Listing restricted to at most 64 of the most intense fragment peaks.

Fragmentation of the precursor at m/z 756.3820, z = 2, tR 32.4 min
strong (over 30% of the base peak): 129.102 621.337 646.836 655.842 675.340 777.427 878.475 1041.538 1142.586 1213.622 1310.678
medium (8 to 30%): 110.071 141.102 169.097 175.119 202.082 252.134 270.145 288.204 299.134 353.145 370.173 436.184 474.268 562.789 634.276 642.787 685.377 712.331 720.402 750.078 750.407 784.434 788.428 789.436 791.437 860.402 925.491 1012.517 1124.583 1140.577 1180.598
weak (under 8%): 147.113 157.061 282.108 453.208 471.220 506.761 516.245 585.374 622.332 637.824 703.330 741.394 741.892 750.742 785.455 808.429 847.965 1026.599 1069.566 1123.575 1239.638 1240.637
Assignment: SNPATYTGVFGEIR, 0.99
Mods: none
Calculated monoisotopic mass: 1510.7416 Da
Share of listed intensity explained: 67%
Cleavages seen: 11 of 13
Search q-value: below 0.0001
Source protein: UvrABC system protein A (Celly_2782, F0RB22)
Protein positions: 701-714
Organism: Cellulophaga lytica
Order not shown by the fragments: S1-N2, G11-E12
Assigned peaks:
175.12,y1
288.20,y2
474.27,y4
621.34,y5
720.40,y6
777.43,y7
878.48,y8
1041.54,y9
1142.59,y10
1213.62,y11
1310.68,y12
655.84,y12++
202.08,b2
299.13,b3
370.17,b4
471.22,b5
1124.58,y10-H2O
562.79,y10-H2O++
646.84,y12-H2O++
282.11,b3-NH3
353.15,b4-NH3
453.21,b5-H2O
141.10,int(PA-CO)
169.10,int(PA)
252.13,int(PAT-H2O)
270.15,int(PAT)
Probable co-eluting peptide: KADGSILVLEVQSHIGENTVR, charge 3, m/z 755.75; its peaks: y6 675.34, y7 788.43, y8 925.49, y9 1012.52, y10 1140.58, y11 1239.64

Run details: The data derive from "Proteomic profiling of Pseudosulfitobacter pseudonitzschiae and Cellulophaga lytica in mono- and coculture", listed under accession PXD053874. Species in the dataset: Cellulophaga lytica and Pseudosulfitobacter pseudonitzschiae. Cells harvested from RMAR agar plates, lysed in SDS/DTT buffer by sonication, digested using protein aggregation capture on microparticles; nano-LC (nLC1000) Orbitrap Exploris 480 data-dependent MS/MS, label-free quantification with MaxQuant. Recorded for this sample: material: cells from agar colonies; medium: RMAR agar (1.2% agar). The digest was prepared with trypsin. The peptide ions were fragmented by HCD; the mass spectrometer was Orbitrap Exploris 480.